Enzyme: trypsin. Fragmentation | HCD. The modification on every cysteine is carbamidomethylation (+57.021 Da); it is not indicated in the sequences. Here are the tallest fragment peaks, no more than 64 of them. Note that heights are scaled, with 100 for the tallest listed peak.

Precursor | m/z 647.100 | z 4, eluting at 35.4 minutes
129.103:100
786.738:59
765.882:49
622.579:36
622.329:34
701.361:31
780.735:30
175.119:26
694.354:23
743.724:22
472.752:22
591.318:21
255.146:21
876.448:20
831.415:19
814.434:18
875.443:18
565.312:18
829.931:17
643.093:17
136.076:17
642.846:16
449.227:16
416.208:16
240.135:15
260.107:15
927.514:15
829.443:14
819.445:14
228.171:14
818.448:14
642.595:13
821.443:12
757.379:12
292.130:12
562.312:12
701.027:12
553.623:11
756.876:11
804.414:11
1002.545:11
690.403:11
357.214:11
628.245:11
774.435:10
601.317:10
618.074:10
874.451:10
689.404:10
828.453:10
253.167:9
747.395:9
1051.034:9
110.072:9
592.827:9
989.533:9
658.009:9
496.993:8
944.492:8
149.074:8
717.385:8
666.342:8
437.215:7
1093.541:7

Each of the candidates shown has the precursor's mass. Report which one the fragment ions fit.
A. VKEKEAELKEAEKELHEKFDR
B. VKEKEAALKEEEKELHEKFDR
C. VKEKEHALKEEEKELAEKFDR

Option A. The b and y ion matches total 27 for A, 19 for B and 13 for C.

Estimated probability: 99%
Ions assigned:
m/z 110.072: H immonium
m/z 175.119: y1
m/z 228.171: b2
m/z 357.214: b3
m/z 416.208: y6²⁺
m/z 437.215: y3
m/z 472.752: y7²⁺
m/z 553.623: y13³⁺
m/z 565.312: y4
m/z 591.318: y14³⁺
m/z 592.827: b10²⁺
m/z 601.317: y9²⁺
m/z 622.329: y20⁴⁺
m/z 622.579: y20⁴⁺ iso1
m/z 642.595: p-H2O⁴⁺
m/z 642.846: p-NH3⁴⁺
m/z 643.093: p-NH3⁴⁺ iso1
m/z 658.009: y16³⁺
m/z 694.354: y5
m/z 701.027: y17³⁺
m/z 701.361: y11²⁺
m/z 743.724: y18³⁺
m/z 756.876: y12-H2O²⁺
m/z 757.379: y12-H2O²⁺ iso1
m/z 765.882: y12²⁺
m/z 786.738: y19³⁺
m/z 804.414: b20³⁺
m/z 814.434: b7
m/z 821.443: b14²⁺
m/z 829.443: y20³⁺
m/z 829.931: y13²⁺
m/z 831.415: y6
m/z 927.514: b8
m/z 944.492: y7
m/z 1051.034: y17²⁺